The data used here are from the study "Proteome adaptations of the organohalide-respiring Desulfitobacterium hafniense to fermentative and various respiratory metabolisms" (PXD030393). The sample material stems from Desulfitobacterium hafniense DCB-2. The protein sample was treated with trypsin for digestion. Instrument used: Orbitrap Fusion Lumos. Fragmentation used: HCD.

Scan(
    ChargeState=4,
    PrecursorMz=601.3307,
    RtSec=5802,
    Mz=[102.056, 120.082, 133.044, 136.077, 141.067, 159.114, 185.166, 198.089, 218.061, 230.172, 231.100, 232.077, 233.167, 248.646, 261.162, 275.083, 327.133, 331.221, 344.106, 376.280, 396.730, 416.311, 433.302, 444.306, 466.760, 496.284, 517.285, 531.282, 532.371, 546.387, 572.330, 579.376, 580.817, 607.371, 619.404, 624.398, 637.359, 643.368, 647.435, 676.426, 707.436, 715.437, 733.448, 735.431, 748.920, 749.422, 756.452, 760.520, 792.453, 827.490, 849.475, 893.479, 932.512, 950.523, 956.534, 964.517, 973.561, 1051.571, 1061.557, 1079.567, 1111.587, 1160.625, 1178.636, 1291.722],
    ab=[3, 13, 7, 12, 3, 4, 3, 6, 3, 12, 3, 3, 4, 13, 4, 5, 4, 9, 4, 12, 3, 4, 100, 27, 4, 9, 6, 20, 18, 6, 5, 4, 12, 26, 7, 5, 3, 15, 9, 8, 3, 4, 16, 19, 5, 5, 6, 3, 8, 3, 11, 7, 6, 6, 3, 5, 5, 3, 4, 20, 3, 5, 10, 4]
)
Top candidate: [TMT6plex]-TIYQGGTEVIFAC[Carbamidomethyl]GGSVGK[TMT6plex]
Est. probability: 0.99
Alternative assignments: none
Mods: a TMT 6/10/11-plex tag on the N-terminus, carbamidomethylation on C13 and a TMT 6/10/11-plex tag on K19
Calculated mass: 2401.2717 Da
Precursor error: +9.1 ppm
Intensity explained: 72%
Cleavages seen: 18 of 18
Protein: Basic membrane lipoprotein (Dhaf_2259, B8FSS9)
Measured neutral mass: 2401.294 Da
Stretches of unproven order: none
Identified fragments: 102.06 imm(E), 120.08 imm(F), 133.04 imm(C(cam)), 136.08 imm(Y), 218.06 internal C[Carbamidomethyl]G, 230.17 whole tag, 231.10 internal TE, 232.08 internal AC[Carbamidomethyl], 233.17 internal IF-CO, 261.16 internal IF, 275.08 internal C[Carbamidomethyl]GG, 331.22 b1, 376.28 y1, 416.31 a2, 433.30 y2, 444.31 b2, 532.37 y3, 579.38 a3, 607.37 b3, 619.40 y4, 676.43 y5, 707.44 a4, 715.44 y6-H2O, 733.45 y6, 735.43 b4, 792.45 b5, 849.48 b6, 893.48 y7, 932.51 b7-H2O, 950.52 b7, 964.52 y8, 1051.57 a8, 1061.56 b8-H2O, 1079.57 b8, 1111.59 y9, 1160.63 b9-H2O, 1178.64 b9, 1291.72 b10